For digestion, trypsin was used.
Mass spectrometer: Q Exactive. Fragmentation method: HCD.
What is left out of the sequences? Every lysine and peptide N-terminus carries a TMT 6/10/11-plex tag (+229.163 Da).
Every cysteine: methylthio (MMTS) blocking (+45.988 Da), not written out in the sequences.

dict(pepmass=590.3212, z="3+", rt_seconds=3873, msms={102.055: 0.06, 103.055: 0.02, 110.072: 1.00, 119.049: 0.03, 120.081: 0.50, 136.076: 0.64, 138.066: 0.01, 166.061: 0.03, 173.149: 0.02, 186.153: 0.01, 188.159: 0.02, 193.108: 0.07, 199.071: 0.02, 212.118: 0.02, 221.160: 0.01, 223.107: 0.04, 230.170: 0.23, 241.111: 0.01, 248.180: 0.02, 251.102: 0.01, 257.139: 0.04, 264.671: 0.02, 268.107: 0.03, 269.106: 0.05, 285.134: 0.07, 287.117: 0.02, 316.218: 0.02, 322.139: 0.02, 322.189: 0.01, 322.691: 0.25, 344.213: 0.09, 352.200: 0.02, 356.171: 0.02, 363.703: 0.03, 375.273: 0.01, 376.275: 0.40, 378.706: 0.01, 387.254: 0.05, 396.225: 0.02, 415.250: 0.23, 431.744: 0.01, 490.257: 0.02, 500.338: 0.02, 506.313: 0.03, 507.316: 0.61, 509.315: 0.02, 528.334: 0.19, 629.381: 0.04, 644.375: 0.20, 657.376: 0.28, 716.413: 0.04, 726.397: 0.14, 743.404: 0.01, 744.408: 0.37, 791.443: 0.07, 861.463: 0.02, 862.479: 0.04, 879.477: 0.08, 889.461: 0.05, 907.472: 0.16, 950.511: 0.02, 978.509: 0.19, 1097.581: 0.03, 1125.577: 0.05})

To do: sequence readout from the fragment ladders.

With a charge of 3+, the precursor at m/z 590.3212 amounts to 1767.942 Da as a neutral molecule.

y series from the C-terminal end, starting value H2O + H+ (19.018):
y1 376.275: +357.257 = K(+229.16)
y2 507.316: +131.041 = M
y3 644.375: +137.059 = H
y4 791.443: +147.068 = F
y5 862.479: +71.036 = A
Subtracting the last y ion from MH+: 906.47 = an unassigned stretch

b fragments, read from the N-terminus, starting with one proton (1.007):
b1 344.213: +343.206 = N with the terminal +229.16
b2 415.250: +71.037 = A
b3 528.334: +113.084 = L/I
b4 657.376: +129.042 = E
b5 744.408: +87.032 = S
b6 907.472: +163.064 = Y
b7 978.509: +71.037 = A
b8 1125.577: +147.068 = F
From: last b ion; to: whole peptide (MH+ - H2O); difference: 625.36 = an unassigned stretch

NALESYAFHMK, calculated mass 1767.938 Da, is the peptide that was matched. These steps cannot tell L from I.

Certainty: 99%
Ions assigned: y1 376.275, y2 507.316, y3 644.375, y3^2+ 322.691, y4 791.443, y4^2+ 396.225, y5 862.479, y5^2+ 431.744, b1 344.213, b2 415.250, b3 528.334, b4 657.376, b5 744.408, b6 907.472, b7 978.509, b8 1125.577, b5-H2O 726.397, b6-H2O 889.461, a1 316.218, a2 387.254, a3 500.338, a4 629.381, a5 716.413, a6 879.477, a7 950.511, a8 1097.581, internal SY-CO 223.107, internal HM-CO 241.111, internal SY 251.102, internal FH-CO 257.139, internal HM 269.106, internal FH 285.134, internal SYA 322.139, internal AFH 356.171, immonium E 102.055, immonium H 110.072, immonium F 120.081, immonium Y 136.076, intact tag 230.170